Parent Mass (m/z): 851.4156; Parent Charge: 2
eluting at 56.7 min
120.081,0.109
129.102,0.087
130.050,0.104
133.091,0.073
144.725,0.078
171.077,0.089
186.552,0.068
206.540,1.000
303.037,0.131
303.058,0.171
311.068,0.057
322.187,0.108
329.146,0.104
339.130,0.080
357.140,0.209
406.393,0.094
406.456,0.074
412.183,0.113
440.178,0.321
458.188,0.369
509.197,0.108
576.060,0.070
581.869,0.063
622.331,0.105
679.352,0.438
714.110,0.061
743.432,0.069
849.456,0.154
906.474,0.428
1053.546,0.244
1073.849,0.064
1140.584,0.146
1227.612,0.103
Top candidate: QSSATSSFGGLGGGSVRF
Estimated probability: 90%
Mods: none
Mass error: +2.8 ppm
Explained intensity: 44%
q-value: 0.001
Source protein: Keratin, type I cytoskeletal 19 (KRT19, P08727)
Position in protein: 8-25
Peptide ends: one end was not made by the enzyme
Ions assigned: 322.187 -> y(2) +RF, 622.331 -> y(6), 679.352 -> y(7) +G, 849.456 -> y(9) +GL, 906.474 -> y(10) +G, 1053.546 -> y(11) +F, 1140.584 -> y(12) +S, 1227.612 -> y(13) +S, 357.140 -> b(4)-NH3, 458.188 -> b(5)-NH3, 120.081 -> Imm-F

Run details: This sample is of Homo sapiens origin. Experimental condition: material: organoid conditioned medium; treatment: forskolin; dose: 10 µM; time: 24 h secretion after 5 days differentiation; extract: 10 kDa filtrate, endogenous peptides. Digestion of the proteins employed trypsin. Mass spectrometer: Q Exactive HF. Fragmentation method: HCD.